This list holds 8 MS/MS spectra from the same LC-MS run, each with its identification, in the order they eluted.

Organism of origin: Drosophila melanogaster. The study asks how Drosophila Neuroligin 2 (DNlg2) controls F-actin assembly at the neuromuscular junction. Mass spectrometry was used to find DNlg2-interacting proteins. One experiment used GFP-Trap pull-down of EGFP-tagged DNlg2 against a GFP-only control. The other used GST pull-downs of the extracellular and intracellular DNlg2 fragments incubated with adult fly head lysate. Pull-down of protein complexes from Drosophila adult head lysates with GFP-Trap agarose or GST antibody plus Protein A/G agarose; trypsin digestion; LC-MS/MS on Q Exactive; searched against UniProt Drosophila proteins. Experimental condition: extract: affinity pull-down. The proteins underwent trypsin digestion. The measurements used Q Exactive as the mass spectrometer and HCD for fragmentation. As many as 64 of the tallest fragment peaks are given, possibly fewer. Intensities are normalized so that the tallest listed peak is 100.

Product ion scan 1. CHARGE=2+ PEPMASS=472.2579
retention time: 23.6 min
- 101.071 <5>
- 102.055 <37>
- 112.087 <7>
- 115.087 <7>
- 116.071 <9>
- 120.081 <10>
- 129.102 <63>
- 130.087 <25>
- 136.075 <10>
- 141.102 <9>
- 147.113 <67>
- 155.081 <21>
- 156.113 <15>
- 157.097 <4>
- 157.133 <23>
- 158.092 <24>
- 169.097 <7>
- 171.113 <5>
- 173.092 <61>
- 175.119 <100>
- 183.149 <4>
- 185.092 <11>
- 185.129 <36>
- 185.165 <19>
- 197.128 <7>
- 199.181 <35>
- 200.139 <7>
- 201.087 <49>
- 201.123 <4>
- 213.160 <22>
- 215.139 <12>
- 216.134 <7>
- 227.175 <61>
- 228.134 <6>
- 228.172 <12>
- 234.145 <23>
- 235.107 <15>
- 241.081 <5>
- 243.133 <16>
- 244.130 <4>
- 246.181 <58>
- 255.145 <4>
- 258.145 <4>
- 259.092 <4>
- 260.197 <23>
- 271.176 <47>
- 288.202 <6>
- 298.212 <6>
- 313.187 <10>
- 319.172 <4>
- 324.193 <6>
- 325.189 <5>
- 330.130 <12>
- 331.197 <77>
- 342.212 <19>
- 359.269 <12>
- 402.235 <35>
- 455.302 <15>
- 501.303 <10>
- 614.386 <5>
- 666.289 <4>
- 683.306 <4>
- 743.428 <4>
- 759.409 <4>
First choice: AEELVAPSK
Estimated confidence: secure, 99%
Elemental formula: C41H70N10O15
Calculated mass: 942.5022 Da
Organism: Drosophila melanogaster
Precursor neutral mass: 942.501 Da
Annotation:
- y1, 147.113
- y2, 234.145
- y3, 331.197
- y4, 402.235
- y5, 501.303
- y6, 614.386
- y7, 743.428
- b2, 201.087
- b3, 330.130
- y1-H2O, 129.102
- y1-NH3, 130.087
- y2-H2O, 216.134
- y3-H2O, 313.187
- a2, 173.092
- imm. E, 102.055

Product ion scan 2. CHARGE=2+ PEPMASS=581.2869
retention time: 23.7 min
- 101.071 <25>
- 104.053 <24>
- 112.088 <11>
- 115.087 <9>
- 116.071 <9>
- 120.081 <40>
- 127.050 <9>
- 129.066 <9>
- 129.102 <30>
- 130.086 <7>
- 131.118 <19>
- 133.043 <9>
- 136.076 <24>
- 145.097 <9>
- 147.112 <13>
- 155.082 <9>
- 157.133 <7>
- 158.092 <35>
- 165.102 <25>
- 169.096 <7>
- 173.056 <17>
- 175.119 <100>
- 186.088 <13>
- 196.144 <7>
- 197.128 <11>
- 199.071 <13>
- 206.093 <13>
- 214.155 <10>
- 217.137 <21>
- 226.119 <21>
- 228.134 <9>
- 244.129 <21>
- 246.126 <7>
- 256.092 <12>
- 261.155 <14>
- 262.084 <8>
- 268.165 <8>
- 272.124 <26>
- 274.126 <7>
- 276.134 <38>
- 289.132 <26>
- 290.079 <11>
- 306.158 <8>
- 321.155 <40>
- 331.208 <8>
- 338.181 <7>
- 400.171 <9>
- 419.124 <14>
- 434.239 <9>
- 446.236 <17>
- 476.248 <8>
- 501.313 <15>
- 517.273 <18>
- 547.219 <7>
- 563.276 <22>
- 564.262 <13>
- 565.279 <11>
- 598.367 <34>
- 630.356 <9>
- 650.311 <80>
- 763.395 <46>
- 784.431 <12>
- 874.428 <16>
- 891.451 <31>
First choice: IC[Carbamidomethyl]EELAGGANK
Estimated confidence: probable, 90%
Elemental formula: C47H80N14O18S
Calculated mass: 1160.5496 Da
Organism: Drosophila melanogaster
Precursor neutral mass: 1160.559 Da
Annotation:
- y1, 147.112
- y2, 261.155
- y5, 446.236
- y6, 517.273
- y7, 630.356
- y1-H2O, 129.102
- y1-NH3, 130.086
- y2-NH3, 244.129
- a2, 246.126
- imm. C(cam), 133.043

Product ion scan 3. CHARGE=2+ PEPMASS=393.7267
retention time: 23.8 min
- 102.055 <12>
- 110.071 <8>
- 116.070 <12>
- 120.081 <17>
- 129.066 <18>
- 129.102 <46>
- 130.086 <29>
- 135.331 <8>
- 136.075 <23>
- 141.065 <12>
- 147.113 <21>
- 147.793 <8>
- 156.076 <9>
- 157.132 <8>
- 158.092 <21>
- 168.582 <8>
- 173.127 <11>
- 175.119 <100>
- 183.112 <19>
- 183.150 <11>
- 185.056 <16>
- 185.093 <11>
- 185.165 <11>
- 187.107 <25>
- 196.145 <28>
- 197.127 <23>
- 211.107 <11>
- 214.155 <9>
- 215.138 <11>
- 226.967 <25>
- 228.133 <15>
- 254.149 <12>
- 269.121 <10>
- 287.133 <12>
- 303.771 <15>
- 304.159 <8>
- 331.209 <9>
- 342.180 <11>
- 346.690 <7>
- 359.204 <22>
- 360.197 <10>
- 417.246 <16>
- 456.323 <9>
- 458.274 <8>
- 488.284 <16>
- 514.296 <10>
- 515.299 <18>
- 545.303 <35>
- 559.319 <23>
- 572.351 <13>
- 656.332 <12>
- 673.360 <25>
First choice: LNAALER
Estimated confidence: secure, 99%
Elemental formula: C33H59N11O11
Calculated mass: 785.4396 Da
Precursor neutral mass: 785.439 Da
Annotation:
- y1, 175.119
- y2, 304.159
- y3, 417.246
- y4, 488.284
- y5, 559.319
- y6, 673.360
- b2, 228.133
- y1-NH3, 158.092
- y2-NH3, 287.133
- y6-NH3, 656.332
- b2-NH3, 211.107
- imm. E, 102.055

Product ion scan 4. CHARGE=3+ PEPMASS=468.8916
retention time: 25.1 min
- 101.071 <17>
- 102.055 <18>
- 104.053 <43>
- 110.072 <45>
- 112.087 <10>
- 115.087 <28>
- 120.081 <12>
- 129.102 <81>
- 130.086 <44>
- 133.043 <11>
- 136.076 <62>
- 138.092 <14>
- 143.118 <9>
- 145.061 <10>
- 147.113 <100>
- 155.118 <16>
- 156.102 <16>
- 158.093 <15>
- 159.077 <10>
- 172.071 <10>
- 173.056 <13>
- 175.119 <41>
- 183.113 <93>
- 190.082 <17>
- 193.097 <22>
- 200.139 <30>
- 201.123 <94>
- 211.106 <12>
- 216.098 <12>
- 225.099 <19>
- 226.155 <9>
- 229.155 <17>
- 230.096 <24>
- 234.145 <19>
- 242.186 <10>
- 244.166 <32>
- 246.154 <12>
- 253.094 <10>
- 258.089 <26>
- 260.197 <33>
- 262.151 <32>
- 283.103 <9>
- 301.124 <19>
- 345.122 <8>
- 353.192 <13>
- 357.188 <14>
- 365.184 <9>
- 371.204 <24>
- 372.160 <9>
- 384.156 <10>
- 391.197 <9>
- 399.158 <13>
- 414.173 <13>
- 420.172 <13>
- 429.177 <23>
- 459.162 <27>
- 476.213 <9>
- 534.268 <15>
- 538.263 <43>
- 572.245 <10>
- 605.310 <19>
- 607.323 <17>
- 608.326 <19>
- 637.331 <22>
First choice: EVPC[Carbamidomethyl]SNIAYHSK
Estimated confidence: probable, 90%
Elemental formula: C60H93N17O20S
Calculated mass: 1403.6503 Da
Organism: Drosophila melanogaster
Precursor neutral mass: 1403.653 Da
Annotation:
- y1, 147.113
- y2, 234.145
- y3, 371.204
- y4, 534.268
- y5, 605.310
- y1-H2O, 129.102
- y1-NH3, 130.086
- y3-H2O, 353.192
- b2-H2O, 211.106
- a1, 102.055
- a2, 201.123
- int(PC[Carbamidomethyl]S), 345.122
- imm. H, 110.072
- imm. C(cam), 133.043
- imm. Y, 136.076

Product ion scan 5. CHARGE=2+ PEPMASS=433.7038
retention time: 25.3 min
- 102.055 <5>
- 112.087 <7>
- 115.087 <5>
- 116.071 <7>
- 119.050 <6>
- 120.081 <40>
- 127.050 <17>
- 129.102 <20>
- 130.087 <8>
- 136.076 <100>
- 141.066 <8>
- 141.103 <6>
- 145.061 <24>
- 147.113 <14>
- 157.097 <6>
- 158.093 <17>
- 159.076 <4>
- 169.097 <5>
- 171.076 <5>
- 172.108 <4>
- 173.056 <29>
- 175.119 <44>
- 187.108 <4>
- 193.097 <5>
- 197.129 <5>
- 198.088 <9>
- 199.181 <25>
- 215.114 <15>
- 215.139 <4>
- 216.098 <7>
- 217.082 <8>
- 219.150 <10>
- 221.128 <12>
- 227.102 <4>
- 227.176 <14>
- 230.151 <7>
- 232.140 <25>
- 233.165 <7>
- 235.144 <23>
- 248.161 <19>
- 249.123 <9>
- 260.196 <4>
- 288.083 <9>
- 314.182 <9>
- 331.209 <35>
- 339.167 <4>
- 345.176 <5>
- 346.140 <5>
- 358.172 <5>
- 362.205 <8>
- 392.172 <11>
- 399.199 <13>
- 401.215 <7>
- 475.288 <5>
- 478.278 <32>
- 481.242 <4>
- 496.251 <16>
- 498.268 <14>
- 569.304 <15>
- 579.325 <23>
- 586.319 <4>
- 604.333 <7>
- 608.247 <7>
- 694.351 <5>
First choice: DGDTFVGR
Estimated confidence: secure, 99%
Elemental formula: C36H55N11O14
Calculated mass: 865.3930 Da
Organism: Drosophila melanogaster
Precursor neutral mass: 865.393 Da
Annotation:
- y1, 175.119
- y2, 232.140
- y3, 331.209
- y4, 478.278
- y5, 579.325
- y6, 694.351
- b2, 173.056
- b3, 288.083
- y1-NH3, 158.093
- y2-NH3, 215.114
- y3-NH3, 314.182
- y6-NH3²⁺, 339.167
- a2, 145.061
- imm. R-NH3, 112.087
- imm. F, 120.081

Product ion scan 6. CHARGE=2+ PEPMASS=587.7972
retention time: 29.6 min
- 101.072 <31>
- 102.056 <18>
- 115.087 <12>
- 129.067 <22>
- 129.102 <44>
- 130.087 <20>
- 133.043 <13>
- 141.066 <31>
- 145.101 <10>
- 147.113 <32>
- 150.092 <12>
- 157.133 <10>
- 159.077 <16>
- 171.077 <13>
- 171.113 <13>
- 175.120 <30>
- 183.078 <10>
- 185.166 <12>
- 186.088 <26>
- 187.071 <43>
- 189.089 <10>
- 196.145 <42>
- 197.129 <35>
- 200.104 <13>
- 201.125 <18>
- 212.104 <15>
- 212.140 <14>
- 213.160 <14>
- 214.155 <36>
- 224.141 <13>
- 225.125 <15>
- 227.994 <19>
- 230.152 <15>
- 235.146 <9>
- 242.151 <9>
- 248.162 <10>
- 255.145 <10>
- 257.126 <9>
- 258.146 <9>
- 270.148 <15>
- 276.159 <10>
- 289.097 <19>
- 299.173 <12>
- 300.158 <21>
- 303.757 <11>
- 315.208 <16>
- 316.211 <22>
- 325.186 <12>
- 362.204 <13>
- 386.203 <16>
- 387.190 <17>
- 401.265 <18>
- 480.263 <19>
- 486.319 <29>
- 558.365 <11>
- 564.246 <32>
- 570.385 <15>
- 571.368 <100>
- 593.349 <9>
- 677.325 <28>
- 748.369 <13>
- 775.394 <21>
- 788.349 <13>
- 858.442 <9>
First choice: QLANALC[Carbamidomethyl]QEK
Estimated confidence: secure, 99%
Elemental formula: C48H83N15O17S
Calculated mass: 1173.5812 Da
Organism: Drosophila melanogaster
Precursor neutral mass: 1173.580 Da
Annotation:
- y1, 147.113
- y2, 276.159
- y4, 564.246
- y5, 677.325
- y6, 748.369
- b2, 242.151
- y1-H2O, 129.102
- y1-NH3, 130.087
- y2-H2O, 258.146
- y3-H2O, 386.203
- y3-NH3, 387.190
- b2-H2O, 224.141
- b2-NH3, 225.125
- b5-H2O, 480.263
- b6-H2O, 593.349
- a1, 101.072
- a2, 214.155
- int(ANA), 257.126
- int(LAN), 299.173
- imm. E, 102.056
- imm. C(cam), 133.043

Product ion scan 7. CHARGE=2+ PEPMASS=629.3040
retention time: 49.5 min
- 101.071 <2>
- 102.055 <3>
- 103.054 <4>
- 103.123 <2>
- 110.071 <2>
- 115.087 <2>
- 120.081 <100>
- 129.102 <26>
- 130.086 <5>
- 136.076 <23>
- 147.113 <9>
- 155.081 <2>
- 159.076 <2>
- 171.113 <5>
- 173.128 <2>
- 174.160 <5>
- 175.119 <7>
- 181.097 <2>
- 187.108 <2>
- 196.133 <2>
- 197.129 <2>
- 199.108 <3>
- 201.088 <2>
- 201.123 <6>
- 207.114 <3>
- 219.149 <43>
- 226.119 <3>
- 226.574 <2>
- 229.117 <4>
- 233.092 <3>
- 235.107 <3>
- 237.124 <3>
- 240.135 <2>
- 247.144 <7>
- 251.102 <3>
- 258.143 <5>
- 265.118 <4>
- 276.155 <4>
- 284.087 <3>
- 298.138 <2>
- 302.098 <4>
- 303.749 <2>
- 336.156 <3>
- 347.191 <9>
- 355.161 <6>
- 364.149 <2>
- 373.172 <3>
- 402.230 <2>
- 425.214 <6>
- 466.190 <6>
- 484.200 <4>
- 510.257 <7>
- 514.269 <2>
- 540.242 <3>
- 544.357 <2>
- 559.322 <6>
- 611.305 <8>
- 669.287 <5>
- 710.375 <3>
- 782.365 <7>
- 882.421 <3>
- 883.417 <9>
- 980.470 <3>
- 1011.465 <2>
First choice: FVEGDVTYAEK
Estimated confidence: secure, 99%
Elemental formula: C57H84N12O20
Calculated mass: 1256.5925 Da
Organism: Drosophila melanogaster
Precursor neutral mass: 1256.593 Da
Annotation:
- y1, 147.113
- y2, 276.155
- y3, 347.191
- y4, 510.257
- y5, 611.305
- y6, 710.375
- y8, 882.421
- y9, 1011.465
- b2, 247.144
- y1-H2O, 129.102
- y1-NH3, 130.086
- y2-H2O, 258.143
- a2, 219.149
- int(VT-CO), 173.128
- int(AE), 201.088
- int(VT), 201.123
- int(YA-CO), 207.114
- int(VE), 229.117
- int(YA), 235.107
- int(TY-CO), 237.124
- int(TY), 265.118
- int(EGD-H2O), 284.087
- int(EGD), 302.098
- int(TYA), 336.156
- int(YAE), 364.149
- int(GDVT), 373.172
- imm. E, 102.055
- imm. F, 120.081
- imm. Y, 136.076

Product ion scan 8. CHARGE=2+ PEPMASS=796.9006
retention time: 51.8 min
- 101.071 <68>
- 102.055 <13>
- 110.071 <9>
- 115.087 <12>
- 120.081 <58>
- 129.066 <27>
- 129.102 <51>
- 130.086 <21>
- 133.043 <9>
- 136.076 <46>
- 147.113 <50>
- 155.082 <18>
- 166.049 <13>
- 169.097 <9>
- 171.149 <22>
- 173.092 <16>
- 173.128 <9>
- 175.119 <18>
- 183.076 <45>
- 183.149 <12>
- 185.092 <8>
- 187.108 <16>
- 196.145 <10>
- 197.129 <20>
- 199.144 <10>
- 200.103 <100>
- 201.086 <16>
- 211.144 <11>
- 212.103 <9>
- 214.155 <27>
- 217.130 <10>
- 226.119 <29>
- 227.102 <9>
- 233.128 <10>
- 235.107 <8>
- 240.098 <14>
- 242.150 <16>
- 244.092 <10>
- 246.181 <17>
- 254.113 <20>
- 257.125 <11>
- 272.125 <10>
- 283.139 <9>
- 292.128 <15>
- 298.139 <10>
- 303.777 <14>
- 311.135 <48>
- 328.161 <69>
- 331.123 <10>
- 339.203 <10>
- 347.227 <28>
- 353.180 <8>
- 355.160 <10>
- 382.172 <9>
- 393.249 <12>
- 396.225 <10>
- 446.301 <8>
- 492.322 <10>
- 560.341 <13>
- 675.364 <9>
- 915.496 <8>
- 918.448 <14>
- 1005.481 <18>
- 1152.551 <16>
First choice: AQQIFSGADDNVTVK
Estimated confidence: secure, 99%
Elemental formula: C68H109N19O25
Calculated mass: 1591.7842 Da
Precursor neutral mass: 1591.787 Da
Annotation:
- y1, 147.113
- y2, 246.181
- y3, 347.227
- y4, 446.301
- y5, 560.341
- y6, 675.364
- y10, 1005.481
- y11, 1152.551
- b2, 200.103
- b3, 328.161
- y1-H2O, 129.102
- y1-NH3, 130.086
- b2-NH3, 183.076
- b3-NH3, 311.135
- int(GA), 129.066
- int(QI-CO), 214.155
- int(FS), 235.107
- int(QI), 242.150
- int(GAD), 244.092
- int(QQ), 257.125
- int(FSG), 292.128
- int(SGAD), 331.123
- imm. Q, 101.071
- imm. F, 120.081